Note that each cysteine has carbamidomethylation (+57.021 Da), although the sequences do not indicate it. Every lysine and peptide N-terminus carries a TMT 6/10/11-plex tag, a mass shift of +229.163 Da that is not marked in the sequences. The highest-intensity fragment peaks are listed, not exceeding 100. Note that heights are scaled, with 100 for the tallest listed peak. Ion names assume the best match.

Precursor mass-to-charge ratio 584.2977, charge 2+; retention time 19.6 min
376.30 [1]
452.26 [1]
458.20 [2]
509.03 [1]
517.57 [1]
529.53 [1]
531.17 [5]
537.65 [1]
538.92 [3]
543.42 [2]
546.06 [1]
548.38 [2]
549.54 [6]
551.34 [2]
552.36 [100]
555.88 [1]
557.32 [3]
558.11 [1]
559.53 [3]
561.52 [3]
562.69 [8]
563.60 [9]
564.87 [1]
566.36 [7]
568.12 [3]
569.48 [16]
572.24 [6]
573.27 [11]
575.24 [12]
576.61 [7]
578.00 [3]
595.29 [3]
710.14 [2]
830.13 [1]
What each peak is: 458.20 [b2]; 573.27 [b3]; 575.24 [precursor-H2O 2+]; 595.29 [y5]
Matches:
#1 IDDVSSM[Oxidation]R - 55%
#2 LDDYQER - 30%
Measured neutral mass: 1166.581 Da

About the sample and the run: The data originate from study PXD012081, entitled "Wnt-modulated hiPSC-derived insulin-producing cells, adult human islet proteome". The sample was prepared from Homo sapiens. Digested with trypsin. Spectra from Orbitrap Fusion, fragmentation method CID. Fragment tolerance: 0.5 m/z.